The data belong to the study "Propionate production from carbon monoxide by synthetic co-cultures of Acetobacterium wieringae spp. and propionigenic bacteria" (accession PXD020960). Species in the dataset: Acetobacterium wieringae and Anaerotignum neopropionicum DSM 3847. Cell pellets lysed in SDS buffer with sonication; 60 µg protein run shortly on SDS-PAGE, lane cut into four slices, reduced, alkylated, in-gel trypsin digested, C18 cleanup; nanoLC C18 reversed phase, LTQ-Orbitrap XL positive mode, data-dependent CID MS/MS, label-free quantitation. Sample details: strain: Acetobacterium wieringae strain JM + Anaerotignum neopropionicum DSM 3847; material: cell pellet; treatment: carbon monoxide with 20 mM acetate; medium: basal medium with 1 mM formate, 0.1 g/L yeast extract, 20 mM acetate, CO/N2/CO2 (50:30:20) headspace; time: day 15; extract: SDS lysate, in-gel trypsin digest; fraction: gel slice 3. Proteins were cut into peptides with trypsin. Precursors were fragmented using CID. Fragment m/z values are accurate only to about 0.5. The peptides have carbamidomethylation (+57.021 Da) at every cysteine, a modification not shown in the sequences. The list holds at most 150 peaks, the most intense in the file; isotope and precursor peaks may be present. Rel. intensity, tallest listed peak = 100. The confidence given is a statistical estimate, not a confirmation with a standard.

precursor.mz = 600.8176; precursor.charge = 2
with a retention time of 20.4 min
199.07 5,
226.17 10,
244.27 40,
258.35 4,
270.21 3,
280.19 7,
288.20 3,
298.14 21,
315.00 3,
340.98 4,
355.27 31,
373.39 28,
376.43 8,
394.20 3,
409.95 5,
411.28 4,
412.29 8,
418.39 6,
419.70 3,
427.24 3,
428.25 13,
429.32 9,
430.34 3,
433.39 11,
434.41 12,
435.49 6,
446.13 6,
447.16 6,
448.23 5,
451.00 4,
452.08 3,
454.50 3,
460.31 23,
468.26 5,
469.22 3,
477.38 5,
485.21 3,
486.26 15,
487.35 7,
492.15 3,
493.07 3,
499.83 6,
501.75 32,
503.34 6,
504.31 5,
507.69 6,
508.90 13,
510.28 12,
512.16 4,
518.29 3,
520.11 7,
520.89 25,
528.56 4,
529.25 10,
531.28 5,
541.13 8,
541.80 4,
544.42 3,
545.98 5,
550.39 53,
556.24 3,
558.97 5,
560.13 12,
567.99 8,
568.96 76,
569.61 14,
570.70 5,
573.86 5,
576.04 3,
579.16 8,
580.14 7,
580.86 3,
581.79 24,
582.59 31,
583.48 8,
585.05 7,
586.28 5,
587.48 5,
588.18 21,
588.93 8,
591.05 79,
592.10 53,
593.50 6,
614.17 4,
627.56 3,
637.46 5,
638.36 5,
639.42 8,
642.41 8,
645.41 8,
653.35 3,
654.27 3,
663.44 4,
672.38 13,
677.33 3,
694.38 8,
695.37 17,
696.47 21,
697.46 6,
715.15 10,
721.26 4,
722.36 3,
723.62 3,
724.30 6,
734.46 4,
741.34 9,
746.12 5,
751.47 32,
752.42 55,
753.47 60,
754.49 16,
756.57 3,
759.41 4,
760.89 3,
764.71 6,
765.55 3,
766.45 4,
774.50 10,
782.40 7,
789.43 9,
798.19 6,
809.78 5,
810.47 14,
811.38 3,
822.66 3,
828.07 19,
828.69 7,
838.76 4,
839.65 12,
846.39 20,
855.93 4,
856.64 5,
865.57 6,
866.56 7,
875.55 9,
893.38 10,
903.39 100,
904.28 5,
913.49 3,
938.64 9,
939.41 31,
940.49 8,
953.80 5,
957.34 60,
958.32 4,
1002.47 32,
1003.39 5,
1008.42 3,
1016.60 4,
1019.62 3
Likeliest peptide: TPVGGM[+15.9949]GVLEPK
Confidence: 0.99
Chemical formula: C52H89N13O17S
Calculated mass: 1199.6220 Da
Precursor mass error: -1.1 ppm
Cleavages seen: 9 of 11
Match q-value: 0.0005
Organism: Anaerotignum neopropionicum
Residues whose order the peaks leave open: G7-V8, P11-K12
Fragment ions: 903.39 = y9, 957.34 = b10, 550.39 = y11++, 244.27 = y2, 1002.47 = y10, 501.75 = y10++, 939.41 = b10-H2O, 355.27 = b4, 373.39 = y3, 298.14 = b3, 846.39 = y8, 486.26 = y4, 810.47 = b9-H2O, 226.17 = y2-H2O, 715.15 = b8, 789.43 = y7, 642.41 = y6, 940.49 = b10-H2O 13C, 412.29 = b5, 280.19 = b3-H2O, 1003.39 = y10 13C, 199.07 = b2, 904.28 = y9 13C, 958.32 = b10 13C, 811.38 = b9-H2O 13C, 270.21 = a3, 394.20 = b5-H2O